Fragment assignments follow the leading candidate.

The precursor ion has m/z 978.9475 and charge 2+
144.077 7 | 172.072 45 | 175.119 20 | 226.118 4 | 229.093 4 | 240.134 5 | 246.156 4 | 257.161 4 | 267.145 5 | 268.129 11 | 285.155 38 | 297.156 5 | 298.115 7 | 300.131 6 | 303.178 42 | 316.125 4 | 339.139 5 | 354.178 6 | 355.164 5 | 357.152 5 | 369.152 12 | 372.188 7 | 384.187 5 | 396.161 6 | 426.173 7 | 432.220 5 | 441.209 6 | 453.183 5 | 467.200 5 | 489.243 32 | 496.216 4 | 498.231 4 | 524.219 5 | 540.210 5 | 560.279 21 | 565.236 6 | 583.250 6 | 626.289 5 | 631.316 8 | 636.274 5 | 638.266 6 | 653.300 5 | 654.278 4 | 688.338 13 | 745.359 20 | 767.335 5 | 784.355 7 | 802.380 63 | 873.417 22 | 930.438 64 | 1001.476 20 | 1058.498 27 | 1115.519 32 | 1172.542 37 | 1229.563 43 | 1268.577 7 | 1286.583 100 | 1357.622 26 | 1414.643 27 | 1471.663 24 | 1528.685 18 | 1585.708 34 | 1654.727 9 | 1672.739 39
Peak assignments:
144.077	a2+
172.072	b2+
175.119	y1+
229.093	int(GGGG)
246.156	y2+
257.161	a3+
267.145	b3-H2O+
268.129	b3-NH3+
285.155	b3+
303.178	y3+
354.178	b4-H2O+
355.164	b4-NH3+
372.188	b4+
432.220	y4+
489.243	y5+
560.279	y6+
583.250	b8-NH3+
631.316	y7+
653.300	b9-H2O+
654.278	b9-NH3+
688.338	y8+
745.359	y9+
802.380	y10+
873.417	y11+
930.438	y12+
1001.476	y13+
1058.498	y14+
1115.519	y15+
1172.542	y16+
1229.563	y17+
1268.577	y18-H2O+
1286.583	y18+
1357.622	y19+
1414.643	y20+
1471.663	y21+
1528.685	y22+
1585.708	y23+
1654.727	b24+
1672.739	y24+
Sequence: NGLSGGGGAGGGGGAGAGGGAAGEGAR
Certainty: 0.99
Modified residues: none; Precursor error: +0.5 ppm; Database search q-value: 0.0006; Protein match: RNA-binding protein FXR1 isoform X1 (LOC118269983, A0A9R0D685); Protein's organism: Spodoptera frugiperda; Order not shown by the fragments: N1-G2

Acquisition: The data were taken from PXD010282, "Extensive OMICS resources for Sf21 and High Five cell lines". Species in the dataset: Spodoptera frugiperda and Trichoplusia ni. Recorded for this sample: strain: Sf21; material: cells; extract: tryptic peptides, high pH reversed-phase prefractionated; method: MaxQuant Andromeda peak list, HCD FTMS. Enzyme: trypsin. Fragments with a clear isotope pattern were recalculated as singly charged ions.